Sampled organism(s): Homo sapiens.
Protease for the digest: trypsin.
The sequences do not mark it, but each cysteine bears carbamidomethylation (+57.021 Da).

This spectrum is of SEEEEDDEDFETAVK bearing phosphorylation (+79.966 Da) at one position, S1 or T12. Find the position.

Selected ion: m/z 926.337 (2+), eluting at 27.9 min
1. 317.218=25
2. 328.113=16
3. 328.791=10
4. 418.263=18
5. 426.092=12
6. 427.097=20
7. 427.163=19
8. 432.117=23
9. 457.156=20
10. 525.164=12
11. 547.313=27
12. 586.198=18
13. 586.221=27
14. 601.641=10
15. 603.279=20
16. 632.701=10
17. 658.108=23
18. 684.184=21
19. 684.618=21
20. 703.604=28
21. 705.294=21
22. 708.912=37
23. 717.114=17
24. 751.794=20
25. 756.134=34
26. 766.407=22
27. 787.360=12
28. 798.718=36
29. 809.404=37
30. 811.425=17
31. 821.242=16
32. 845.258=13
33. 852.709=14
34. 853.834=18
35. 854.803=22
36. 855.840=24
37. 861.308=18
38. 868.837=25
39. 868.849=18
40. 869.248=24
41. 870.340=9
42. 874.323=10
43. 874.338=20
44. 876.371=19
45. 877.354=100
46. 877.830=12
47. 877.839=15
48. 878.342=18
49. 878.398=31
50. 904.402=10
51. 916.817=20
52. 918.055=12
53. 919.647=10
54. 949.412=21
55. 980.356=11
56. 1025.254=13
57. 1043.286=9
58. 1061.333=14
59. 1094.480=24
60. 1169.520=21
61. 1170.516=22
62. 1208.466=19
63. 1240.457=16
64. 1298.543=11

The modification is assigned to S1: S[Phospho]EEEEDDEDFETAVK. The observation of y5 at 547.313, b5 at 684.184 and y7 at 809.404 is consistent with S1 and inconsistent with T12.

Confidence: 99%
Fragment assignments:
| m/z | ion |
|---|---|
| 877.354 | parent-H3PO4²⁺ |
| 809.404 | y7 |
| 547.313 | y5 |
| 317.218 | y3 |
| 705.294 | y12-NH3²⁺ |
| 684.184 | b5 |
| 457.156 | b4-H3PO4 |
| 586.198 | b5-H3PO4 |
| 418.263 | y4 |
| 328.113 | b3-H3PO4 |
| 1025.254 | b8-H2O |
| 426.092 | b3 |
| 1043.286 | b8 |